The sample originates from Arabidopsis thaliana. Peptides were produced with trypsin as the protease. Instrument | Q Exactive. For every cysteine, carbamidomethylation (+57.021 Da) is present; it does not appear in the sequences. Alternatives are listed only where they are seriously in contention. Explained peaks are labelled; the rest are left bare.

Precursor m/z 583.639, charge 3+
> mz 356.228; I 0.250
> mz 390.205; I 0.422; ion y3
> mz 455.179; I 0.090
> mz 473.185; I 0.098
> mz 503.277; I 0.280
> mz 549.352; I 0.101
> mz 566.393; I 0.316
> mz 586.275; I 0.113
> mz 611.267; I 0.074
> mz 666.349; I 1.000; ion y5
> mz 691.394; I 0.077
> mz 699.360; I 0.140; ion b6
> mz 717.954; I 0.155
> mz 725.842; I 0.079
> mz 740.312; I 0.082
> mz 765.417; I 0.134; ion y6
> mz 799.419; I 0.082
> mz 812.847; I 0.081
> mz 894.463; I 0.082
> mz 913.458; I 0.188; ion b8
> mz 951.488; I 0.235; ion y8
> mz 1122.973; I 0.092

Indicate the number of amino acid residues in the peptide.
Number of residues: 15.

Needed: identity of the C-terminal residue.
K = lysine.

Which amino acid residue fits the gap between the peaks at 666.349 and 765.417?
For a gap of 99.068, the match is valine (V), with residue mass 99.068.

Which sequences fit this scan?
LLELDDVDAVYIDQK
Certainty: confident, 99%